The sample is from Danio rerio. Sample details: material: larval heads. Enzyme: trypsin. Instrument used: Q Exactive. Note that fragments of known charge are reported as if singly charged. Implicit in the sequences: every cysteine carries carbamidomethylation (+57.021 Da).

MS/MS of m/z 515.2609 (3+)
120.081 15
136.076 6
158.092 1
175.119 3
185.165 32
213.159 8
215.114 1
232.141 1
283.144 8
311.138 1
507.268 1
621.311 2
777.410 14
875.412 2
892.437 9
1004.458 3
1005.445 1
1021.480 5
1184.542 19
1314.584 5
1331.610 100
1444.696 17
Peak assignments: imm. F (120.08), imm. Y (136.08), y1-NH3 (158.09), y1 (175.12), a2 (185.17), b2 (213.16), y2-NH3 (215.11), y2 (232.14), int. FY-CO (283.14), int. FY (311.14), y4 (507.27), y5 (621.31), y6 (777.41), y7-NH3 (875.41), y7 (892.44), y8-NH3 (1004.46), y8 (1021.48), y9 (1184.54), y10-NH3 (1314.58), y10 (1331.61), y11 (1444.70)
Best candidate: VIFYEDRNFQGR, probability 98%
Modified residues: none
Error: +1.9 ppm
Share of listed intensity explained: 99%
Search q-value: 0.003
Residues the ladder does not order: F9-Q10